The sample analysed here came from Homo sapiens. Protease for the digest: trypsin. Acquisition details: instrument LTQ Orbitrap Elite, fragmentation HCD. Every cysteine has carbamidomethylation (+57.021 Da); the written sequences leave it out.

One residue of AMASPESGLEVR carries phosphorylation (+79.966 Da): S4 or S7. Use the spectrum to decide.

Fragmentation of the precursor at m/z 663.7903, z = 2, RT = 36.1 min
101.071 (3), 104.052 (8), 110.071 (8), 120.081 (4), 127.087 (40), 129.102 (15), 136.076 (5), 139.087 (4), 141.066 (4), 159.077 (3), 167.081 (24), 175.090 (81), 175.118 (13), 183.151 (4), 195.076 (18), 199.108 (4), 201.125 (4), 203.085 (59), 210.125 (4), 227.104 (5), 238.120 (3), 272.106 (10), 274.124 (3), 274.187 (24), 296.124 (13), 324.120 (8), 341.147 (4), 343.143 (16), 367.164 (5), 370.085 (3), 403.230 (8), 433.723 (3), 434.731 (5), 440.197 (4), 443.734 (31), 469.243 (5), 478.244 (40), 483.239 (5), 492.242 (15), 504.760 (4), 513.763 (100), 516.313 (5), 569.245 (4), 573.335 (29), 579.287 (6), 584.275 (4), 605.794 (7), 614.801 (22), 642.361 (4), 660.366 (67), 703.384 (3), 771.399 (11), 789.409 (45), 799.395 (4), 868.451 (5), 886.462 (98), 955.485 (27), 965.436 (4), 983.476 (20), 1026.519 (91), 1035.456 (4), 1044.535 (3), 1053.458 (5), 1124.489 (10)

The modification is placed on S4, which gives AMAS[Phospho]PESGLEVR. The site that agrees with y6 at 660.366, y7 at 789.409 and y8 at 886.462 is S4 and not S7.

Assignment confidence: 99%
What each peak is: 104.052 = Imm-M, 175.090 = a2, 175.118 = y1, 199.108 = int(PE-CO), 203.085 = b2, 227.104 = int(PE), 274.124 = b3, 274.187 = y2, 343.143 = b4-H3PO4, 370.085 = int(MAS[Phospho]), 403.230 = y3, 434.731 = y8-H2O²⁺, 440.197 = b5-H3PO4, 443.734 = y8²⁺, 478.244 = y9-H3PO4²⁺, 513.763 = y10-H3PO4²⁺, 516.313 = y4, 573.335 = y5, 579.287 = y11-H3PO4²⁺, 614.801 = p-H3PO4²⁺, 642.361 = y6-H2O, 660.366 = y6, 771.399 = y7-H2O, 789.409 = y7, 868.451 = y8-H2O, 886.462 = y8, 955.485 = y9-H3PO4, 1026.519 = y10-H3PO4, 1035.456 = y9-H2O, 1053.458 = y9, 1124.489 = y10